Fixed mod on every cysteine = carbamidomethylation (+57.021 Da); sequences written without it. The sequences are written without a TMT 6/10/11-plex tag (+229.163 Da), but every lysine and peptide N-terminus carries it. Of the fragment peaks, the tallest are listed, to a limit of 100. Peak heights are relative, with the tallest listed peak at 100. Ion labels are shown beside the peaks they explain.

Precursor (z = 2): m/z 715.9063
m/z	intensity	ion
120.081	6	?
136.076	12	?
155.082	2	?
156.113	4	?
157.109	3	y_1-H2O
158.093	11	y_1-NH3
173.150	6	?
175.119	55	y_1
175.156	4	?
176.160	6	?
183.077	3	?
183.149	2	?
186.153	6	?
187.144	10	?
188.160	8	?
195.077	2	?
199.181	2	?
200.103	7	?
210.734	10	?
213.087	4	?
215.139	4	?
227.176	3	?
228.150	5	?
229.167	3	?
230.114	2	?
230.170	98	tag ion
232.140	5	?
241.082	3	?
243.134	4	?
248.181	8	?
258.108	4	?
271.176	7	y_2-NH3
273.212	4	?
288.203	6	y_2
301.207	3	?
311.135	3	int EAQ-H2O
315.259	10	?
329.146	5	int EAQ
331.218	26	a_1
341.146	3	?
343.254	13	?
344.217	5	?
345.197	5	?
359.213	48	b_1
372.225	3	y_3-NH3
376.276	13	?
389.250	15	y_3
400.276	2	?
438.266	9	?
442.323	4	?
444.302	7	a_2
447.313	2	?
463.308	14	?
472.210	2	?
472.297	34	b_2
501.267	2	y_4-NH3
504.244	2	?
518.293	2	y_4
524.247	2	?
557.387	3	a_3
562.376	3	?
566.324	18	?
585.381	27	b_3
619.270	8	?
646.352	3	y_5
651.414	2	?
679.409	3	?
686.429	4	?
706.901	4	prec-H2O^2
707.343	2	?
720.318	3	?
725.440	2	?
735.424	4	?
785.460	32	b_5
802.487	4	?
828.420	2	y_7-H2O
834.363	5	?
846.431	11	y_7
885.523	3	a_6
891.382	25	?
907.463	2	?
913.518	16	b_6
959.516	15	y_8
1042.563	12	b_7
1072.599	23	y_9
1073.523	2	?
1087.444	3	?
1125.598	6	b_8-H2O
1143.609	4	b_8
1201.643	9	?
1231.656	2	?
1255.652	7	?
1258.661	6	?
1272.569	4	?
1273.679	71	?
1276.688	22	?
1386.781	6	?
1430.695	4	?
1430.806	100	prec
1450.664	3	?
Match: ELLEAQETIR [confident]
Elemental formula: C59[13C]4H108N15[15N]O21
Precursor mass error: +0.1 ppm
Share of listed intensity explained: 57%
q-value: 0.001
Residues the ladder does not order: E4-A5

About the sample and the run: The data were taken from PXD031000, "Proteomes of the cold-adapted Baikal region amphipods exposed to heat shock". Sample conditions: organism: Eulimnogammarus cyaneus; material: whole body; mixed conditions: heat shock (24.6 °C, 24 h), control 6 °C before and after exposition, pooled reference. For digestion, trypsin was used. Spectra from Q Exactive. Note that fragments of known charge are reported as if singly charged.